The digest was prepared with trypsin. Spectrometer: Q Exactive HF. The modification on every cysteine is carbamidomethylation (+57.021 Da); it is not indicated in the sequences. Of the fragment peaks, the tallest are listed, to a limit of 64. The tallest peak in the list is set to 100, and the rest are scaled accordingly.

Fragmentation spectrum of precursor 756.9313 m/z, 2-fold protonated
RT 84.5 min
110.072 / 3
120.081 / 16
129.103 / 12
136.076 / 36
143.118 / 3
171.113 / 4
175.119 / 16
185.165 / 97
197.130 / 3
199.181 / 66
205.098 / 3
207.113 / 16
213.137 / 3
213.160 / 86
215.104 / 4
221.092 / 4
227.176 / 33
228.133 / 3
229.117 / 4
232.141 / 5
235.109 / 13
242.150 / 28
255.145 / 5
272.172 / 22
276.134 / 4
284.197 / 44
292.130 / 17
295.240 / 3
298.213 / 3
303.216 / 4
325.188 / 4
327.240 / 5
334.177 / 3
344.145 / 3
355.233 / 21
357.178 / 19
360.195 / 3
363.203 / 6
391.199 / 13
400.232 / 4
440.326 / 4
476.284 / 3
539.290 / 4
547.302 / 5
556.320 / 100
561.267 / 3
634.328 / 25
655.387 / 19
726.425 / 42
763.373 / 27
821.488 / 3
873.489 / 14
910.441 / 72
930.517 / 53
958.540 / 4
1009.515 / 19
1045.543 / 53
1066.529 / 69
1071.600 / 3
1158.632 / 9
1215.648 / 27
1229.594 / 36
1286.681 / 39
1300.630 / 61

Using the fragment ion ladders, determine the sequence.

Neutral precursor mass: 1511.848 Da, from m/z 756.9313 at charge 2+.

y series | from C-terminus | start H2O + H+ (19.018):
y1 175.119: +156.101 = R
y2 232.141: +57.022 = G
y3 360.195: +128.054 = Q
y5 556.320: +196.125 = a gap, perhaps P + V
y6 655.387: +99.067 = V
y7 726.425: +71.038 = A
y8 873.489: +147.064 = F
y9 930.517: +57.028 = G
y10 1045.543: +115.026 = D
y11 1158.632: +113.089 = L/I
y12 1215.648: +57.016 = G
y13 1286.681: +71.033 = A
Remainder from the last y ion to MH+: 226.17 = maybe L/I + L/I

The b-ion series, read from the N-terminus, with a start of 1.007 (one proton):
b2 227.176: +226.169 = maybe L/I + L/I
b3 298.213: +71.037 = A
b4 355.233: +57.020 = G

Together the steps give <gap 226.169>AGLDGFAV<gap 196.125>QGR, with each open stretch written as its mass. L = Leu or Ile.

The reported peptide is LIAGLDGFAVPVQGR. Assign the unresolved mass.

The gap of 226.169 is LI, calculated 226.168.
The gap of 196.125 is PV, calculated 196.121.
Its calculated mass is 1511.846 Da, and the precursor gives 1511.848.

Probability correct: 99%
Assignments: 175.119 [y1]; 232.141 [y2]; 360.195 [y3]; 556.320 [y5]; 655.387 [y6]; 726.425 [y7]; 873.489 [y8]; 930.517 [y9]; 1045.543 [y10]; 1158.632 [y11]; 1215.648 [y12]; 1286.681 [y13]; 227.176 [b2]; 298.213 [b3]; 355.233 [b4]; 539.290 [y5-NH3]; 199.181 [a2]; 327.240 [a4]; 242.150 [int(IAG)]; 276.134 [int(GFA)]; 325.188 [int(PVQ)]; 357.178 [int(AGLD)]; 120.081 [immonium F]